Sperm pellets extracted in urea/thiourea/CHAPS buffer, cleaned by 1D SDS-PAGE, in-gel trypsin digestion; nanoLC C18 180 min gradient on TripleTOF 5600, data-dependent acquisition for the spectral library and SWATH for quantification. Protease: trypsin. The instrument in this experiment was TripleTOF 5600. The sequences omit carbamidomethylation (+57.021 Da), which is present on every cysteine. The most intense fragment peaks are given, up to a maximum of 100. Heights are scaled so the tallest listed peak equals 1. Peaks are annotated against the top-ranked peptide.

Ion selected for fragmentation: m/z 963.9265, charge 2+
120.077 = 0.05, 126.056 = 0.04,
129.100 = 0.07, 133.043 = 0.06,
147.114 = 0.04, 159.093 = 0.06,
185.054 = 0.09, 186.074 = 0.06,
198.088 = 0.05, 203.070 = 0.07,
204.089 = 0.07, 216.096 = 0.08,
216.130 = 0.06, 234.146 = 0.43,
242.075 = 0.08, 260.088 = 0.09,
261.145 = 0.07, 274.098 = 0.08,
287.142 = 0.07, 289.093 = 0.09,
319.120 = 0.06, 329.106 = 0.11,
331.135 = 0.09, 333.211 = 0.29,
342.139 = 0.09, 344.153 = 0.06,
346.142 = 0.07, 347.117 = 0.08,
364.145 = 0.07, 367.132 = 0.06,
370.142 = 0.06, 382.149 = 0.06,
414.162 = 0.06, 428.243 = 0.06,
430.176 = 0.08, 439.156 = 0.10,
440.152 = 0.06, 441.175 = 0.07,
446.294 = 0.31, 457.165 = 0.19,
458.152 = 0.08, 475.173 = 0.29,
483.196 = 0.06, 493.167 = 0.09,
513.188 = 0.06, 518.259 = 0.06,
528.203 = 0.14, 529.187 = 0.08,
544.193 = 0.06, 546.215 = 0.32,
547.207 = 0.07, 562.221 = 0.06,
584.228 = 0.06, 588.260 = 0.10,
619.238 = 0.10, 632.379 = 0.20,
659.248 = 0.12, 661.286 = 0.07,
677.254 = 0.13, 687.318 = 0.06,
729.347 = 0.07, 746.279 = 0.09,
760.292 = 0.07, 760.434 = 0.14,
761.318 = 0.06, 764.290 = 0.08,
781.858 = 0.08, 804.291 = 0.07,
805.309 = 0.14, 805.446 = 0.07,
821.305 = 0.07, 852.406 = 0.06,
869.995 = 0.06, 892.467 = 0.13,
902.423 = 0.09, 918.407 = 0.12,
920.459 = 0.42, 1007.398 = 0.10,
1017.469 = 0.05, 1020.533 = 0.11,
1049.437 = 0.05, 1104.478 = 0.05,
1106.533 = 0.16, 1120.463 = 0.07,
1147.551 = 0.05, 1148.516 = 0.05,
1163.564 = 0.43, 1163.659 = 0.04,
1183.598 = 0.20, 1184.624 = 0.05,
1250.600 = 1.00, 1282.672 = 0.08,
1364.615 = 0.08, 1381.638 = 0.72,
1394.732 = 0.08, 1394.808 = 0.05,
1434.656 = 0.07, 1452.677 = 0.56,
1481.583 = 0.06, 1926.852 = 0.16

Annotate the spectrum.
y1+ 147.114
y2+ 234.146
y3+ 333.211
y4+ 446.294
y5+ 632.379
y6+ 760.434
y7+ 920.459
y8+ 1106.533
y9+ 1163.564
y10+ 1250.600
y11+ 1381.638
y12+ 1452.677
b2+ 203.070
b3+ 260.088
b4+ 347.117
b5+ 475.173
b6+ 546.215
b7+ 677.254
b8+ 764.290
b9+ 821.305
b10+ 1007.398
b13+ 1481.583
y11-NH3+ 1364.615
y12-H2O+ 1434.656
y13-H2O++ 781.858
b2-H2O+ 185.054
b3-H2O+ 242.075
b4-H2O+ 329.106
b5-H2O+ 457.165
b5-NH3+ 458.152
b6-H2O+ 528.203
b6-NH3+ 529.187
b7-H2O+ 659.248
b8-H2O+ 746.279
b9-NH3+ 804.291
precursor+ 1926.852
int. SQ-H2O 198.088
int. SQ 216.096
int. CQWL 588.260
imm C(cam) 133.043
imm W 159.093

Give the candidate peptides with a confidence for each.
1. DSGSQAMSGWCQWLVSK - 0.99

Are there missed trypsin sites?
None present.